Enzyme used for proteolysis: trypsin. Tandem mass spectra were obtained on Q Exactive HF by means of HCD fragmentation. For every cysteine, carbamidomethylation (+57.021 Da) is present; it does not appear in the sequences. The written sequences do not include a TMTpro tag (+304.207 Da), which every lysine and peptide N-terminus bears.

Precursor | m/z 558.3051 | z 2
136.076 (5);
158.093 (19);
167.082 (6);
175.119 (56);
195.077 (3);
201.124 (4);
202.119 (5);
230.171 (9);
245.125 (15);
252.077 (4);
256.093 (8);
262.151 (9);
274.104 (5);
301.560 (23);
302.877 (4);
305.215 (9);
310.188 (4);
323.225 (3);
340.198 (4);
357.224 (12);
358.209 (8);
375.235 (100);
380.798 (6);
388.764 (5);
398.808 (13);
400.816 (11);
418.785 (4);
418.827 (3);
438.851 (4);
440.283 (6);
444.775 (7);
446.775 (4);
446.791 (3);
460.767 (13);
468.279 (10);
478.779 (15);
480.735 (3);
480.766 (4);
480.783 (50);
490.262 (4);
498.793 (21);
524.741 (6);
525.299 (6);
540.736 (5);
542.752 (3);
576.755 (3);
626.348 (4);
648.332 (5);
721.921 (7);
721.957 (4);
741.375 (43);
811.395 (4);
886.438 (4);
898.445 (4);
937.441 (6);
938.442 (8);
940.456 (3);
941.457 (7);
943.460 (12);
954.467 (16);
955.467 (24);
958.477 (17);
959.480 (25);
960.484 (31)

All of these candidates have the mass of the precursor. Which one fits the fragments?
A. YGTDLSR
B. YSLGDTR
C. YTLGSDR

Candidate A: YGTDLSR. b and y ions matched in the spectrum: 9 for A, 3 for B and 3 for C.

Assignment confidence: 0.99
Peak assignments: 136.076 Imm-Y, 158.093 y1-NH3+, 175.119 y1+, 201.124 int LS, 245.125 y2-NH3+, 256.093 int GTD-H2O, 262.151 y2+, 274.104 int GTD, 305.215 cleaved tag, 357.224 y3-H2O+, 358.209 y3-NH3+, 375.235 y3+, 440.283 a1+, 468.279 b1+, 490.262 y4+, 525.299 b2+, 626.348 b3+, 648.332 y6+, 741.375 b4+